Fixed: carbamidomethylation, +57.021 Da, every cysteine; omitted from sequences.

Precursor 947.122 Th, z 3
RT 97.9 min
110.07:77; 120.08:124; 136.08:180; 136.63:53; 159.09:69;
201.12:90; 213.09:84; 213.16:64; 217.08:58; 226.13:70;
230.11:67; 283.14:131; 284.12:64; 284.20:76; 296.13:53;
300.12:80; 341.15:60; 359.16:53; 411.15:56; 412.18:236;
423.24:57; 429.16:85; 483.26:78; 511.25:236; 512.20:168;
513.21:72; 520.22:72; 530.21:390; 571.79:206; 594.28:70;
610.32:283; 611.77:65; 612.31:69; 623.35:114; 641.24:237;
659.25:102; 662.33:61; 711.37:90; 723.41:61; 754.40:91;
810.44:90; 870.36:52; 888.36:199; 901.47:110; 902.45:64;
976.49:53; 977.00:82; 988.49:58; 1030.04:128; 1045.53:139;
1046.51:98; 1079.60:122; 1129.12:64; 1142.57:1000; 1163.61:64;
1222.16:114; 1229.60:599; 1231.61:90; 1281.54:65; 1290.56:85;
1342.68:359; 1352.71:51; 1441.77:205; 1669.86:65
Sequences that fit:
1. [Glu->pyro-Glu]-ETTDTEQTPGQEVVLSPGSFMSITFR	75%
Fragment annotation:
mz,ion
120.08,Imm-F
201.12,internal-LS
213.09,b2
213.16,internal-VL
217.08,internal-TD
230.11,internal-QT
283.14,internal-PGQ
296.13,b3-H2O
341.15,internal-TEQ-H2O
359.16,internal-TEQ
411.15,b4-H2O
412.18,internal-PGQE
423.24,y3
429.16,b4
511.25,internal-PGQEV
512.20,b5-H2O
530.21,b5
571.79,y10²⁺
610.32,internal-PGQEVV
623.35,y5
641.24,b6-H2O
659.25,b6
754.40,y6
870.36,b8-H2O
888.36,b8
901.47,y7
976.49,y18²⁺
988.49,y8
1045.53,y9
1142.57,y10
1229.60,y11
1281.54,b12-H2O
1342.68,y12
1441.77,y13
1669.86,y15

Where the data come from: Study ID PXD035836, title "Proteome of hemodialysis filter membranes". Organism: Homo sapiens. Recorded for this sample: material: hemodialysis membrane eluate; clinical group: end stage renal disease; treatment: hemodialysis; extract: chaotropic buffer elution; time: day 5; method: Orbitrap Exploris 480 with FAIMS. Digested with trypsin. The technique used to fragment the peptides was HCD.